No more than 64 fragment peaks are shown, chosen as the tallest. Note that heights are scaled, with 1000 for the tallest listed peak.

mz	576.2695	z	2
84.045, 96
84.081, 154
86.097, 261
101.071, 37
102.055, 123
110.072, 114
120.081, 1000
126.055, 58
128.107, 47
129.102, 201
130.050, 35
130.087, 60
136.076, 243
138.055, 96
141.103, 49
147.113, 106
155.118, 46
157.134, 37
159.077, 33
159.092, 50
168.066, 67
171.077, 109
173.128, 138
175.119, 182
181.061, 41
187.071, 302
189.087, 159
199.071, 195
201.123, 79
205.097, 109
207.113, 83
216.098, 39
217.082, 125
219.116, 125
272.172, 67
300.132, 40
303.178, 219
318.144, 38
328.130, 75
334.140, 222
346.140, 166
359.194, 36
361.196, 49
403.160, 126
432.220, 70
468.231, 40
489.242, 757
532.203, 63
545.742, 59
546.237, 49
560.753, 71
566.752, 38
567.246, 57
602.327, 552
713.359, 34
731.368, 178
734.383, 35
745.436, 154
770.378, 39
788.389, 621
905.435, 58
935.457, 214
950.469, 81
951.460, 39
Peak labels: 175.119 = y1+ | 303.178 = y2+ | 432.220 = y3+ | 489.242 = y4+ | 602.327 = y5+ | 731.368 = y6+ | 788.389 = y7+ | 935.457 = y8+ | 468.231 = y8++ | 217.082 = b2+ | 713.359 = y6-H2O+ | 770.378 = y7-H2O+ | 199.071 = b2-H2O+ | 346.140 = b3-H2O+ | 403.160 = b4-H2O+ | 532.203 = b5-H2O+ | 102.055 = a1+ | 189.087 = a2+ | 159.077 = int GE-CO | 187.071 = int GE | 205.097 = int FG | 334.140 = int FGE | 84.045 = imm. E-H2O | 86.097 = imm. L/I | 101.071 = imm. Q | 120.081 = imm. F
Candidate: ESFGEIGEQR
Reliability: confident
Other contenders: n/a
PTMs: none | Calculated mass: 1150.5255 Da | Explained intensity: 67% | Bonds covered: 8 of 9 | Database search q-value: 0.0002 | Precursor neutral mass: 1150.524 Da

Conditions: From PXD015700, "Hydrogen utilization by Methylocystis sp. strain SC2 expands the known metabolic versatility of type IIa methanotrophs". In terms of species, the sample is from Methylocystis hydrogenophila. Proteins were digested with trypsin. MS instrument: Q Exactive.